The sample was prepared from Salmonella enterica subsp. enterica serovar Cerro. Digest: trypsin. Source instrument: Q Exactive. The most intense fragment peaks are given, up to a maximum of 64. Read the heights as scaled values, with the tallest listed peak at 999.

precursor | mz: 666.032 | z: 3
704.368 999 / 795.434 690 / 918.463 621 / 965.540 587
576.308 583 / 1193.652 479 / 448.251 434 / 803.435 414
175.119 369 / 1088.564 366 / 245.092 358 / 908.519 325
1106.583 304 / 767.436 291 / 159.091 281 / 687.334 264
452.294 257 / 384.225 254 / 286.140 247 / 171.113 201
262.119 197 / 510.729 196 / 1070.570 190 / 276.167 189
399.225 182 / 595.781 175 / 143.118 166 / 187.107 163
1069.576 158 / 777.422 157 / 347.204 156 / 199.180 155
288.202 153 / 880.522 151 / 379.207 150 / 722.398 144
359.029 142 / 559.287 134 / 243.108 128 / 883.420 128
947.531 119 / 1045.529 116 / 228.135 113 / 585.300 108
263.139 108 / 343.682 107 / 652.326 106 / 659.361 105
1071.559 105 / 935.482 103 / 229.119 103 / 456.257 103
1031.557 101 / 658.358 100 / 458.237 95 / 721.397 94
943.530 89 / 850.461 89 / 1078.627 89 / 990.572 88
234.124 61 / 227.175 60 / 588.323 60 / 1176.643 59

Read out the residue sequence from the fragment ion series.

With a charge of 3+, the precursor at m/z 666.032 amounts to 1995.074 Da as a neutral molecule.

Stepping through the y ions from the C-terminus, beginning from water plus a proton (19.018):
y1 175.119: +156.101 = R
y2 276.167: +101.048 = T
y3 347.204: +71.037 = A
y4 448.251: +101.047 = T
y5 576.308: +128.057 = Q
y6 704.368: +128.060 = Q
y7 803.435: +99.067 = V
y8 918.463: +115.028 = D
y9 1031.557: +113.094 = L/I
y10 1088.564: +57.007 = G
From the last y ion to the whole peptide (MH+): 907.52 = a gap, left open

Reading from the N-terminal end, the b series starts at a proton (1.007):
b? 456.257: +455.250 = a gap, left open
b? 585.300: +129.043 = E
b? 795.434: +210.134 = a gap that fits L/I + P (order open)
b? 908.519: +113.085 = L/I
b? 965.540: +57.021 = G
b? 1078.627: +113.087 = L/I
b? 1193.652: +115.025 = D

These singly charged ions give only part of the sequence: [455.250 Da]E[210.134 Da]LGLDVQQTATR. Mass does not tell L from I, so L stands for either.

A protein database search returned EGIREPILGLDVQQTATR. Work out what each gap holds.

- EGIR: calculated 455.249, observed 455.250
- PI: calculated 210.137, observed 210.134
The whole peptide comes to 1995.075 Da, against 1995.074 measured.

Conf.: very strong
Identified fragments: 704.368 y6+; 795.434 b7+; 918.463 y8+; 965.540 b9+; 576.308 y5+; 1193.652 b11+; 448.251 y4+; 803.435 y7+; 175.119 y1+; 1088.564 y10+; 908.519 b8+; 767.436 a7+; 286.140 internal GLD; 171.113 internal GI; 276.167 y2+; 399.225 internal LGLD; 143.118 internal GI-CO; 777.422 b7-H2O+; 347.204 y3+; 199.180 internal IL-CO; 880.522 a8+; 559.287 y5-NH3+; 947.531 b9-H2O+; 228.135 internal VQ; 585.300 b5+; 343.682 y6-H2O++; 229.119 internal LD; 456.257 b4+; 1031.557 y9+; 1078.627 b10+; 227.175 internal IL; 588.323 b11-H2O++